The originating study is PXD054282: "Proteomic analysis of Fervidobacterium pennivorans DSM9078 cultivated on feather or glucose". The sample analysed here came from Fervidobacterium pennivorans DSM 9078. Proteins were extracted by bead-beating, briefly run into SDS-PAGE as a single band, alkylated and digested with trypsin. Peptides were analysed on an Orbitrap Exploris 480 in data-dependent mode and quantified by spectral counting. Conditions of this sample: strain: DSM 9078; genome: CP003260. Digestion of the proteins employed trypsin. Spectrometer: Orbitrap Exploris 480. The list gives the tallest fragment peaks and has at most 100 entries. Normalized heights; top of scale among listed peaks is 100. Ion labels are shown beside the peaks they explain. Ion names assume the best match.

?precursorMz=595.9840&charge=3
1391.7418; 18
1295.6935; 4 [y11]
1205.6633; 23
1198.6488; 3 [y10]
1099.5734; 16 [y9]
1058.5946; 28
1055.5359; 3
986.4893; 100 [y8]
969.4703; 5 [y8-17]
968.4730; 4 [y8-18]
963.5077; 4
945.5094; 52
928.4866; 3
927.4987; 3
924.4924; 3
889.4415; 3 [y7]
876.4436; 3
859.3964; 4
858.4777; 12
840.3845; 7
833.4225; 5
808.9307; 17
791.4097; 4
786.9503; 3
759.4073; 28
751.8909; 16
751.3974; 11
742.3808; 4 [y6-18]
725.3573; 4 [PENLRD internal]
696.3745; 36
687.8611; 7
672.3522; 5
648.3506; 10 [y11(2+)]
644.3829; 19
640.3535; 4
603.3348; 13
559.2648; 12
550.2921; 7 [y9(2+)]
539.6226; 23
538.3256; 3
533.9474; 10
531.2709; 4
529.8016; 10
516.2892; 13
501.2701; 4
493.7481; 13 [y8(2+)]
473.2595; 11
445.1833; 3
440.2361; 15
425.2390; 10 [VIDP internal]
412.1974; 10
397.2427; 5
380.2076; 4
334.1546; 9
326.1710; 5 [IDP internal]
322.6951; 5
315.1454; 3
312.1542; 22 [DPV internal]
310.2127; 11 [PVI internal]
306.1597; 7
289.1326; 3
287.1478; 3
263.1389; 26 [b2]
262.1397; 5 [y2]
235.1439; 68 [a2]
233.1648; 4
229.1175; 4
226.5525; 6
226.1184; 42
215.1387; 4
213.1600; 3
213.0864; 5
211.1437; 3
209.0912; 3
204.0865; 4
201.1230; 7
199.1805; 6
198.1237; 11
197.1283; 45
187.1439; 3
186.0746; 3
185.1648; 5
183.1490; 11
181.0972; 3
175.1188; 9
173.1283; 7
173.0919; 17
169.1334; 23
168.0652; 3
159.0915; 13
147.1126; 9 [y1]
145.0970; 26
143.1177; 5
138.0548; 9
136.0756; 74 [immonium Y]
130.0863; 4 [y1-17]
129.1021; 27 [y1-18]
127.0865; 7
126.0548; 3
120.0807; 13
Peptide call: YVIDPVIPENLRDDK (confidence 0.99)
Modifications: none | Calculated monoisotopic mass: 1784.9309 Da | Precursor error: -0.4 ppm | Explained intensity: 35% | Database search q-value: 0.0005 | Protein: S-adenosylmethionine synthase (metK, H9UAG0) | Location: 217-231 | Observed mass: 1784.930 Da | Order not shown by the fragments: Y1-V2, I3-D4, E9-D13